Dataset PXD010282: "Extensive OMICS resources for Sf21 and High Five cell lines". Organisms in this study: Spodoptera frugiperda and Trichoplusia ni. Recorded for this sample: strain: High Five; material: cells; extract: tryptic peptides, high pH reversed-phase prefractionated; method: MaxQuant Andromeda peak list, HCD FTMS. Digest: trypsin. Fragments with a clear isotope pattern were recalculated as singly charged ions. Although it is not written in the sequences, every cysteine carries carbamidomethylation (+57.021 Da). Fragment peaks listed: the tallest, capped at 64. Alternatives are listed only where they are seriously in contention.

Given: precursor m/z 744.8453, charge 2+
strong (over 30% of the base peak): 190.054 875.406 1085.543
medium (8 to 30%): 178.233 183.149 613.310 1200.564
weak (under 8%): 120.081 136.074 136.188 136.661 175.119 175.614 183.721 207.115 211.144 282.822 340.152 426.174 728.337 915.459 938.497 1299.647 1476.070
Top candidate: [Acetyl]-M[Oxidation]VDPIFDYQFR (99%)
Chemical formula: C69H97N15O20S; Calculated mass: 1487.6755 Da; Mass error: +0.4 ppm; Cleavages seen: 7 of 10; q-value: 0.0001; Neutral mass: 1487.676 Da; Order not fixed by the main ion series: P4-I5, Y8-F10
Fragment ions:
imm(F)	120.081
imm(Y)	136.074
y1	175.119
int. PI-CO	183.149
b1	190.054
int. PI	211.144
b3-CH4SO	340.152
y4	613.310
y5	728.337
y6	875.406
y8	1085.543
y9	1200.564
y10	1299.647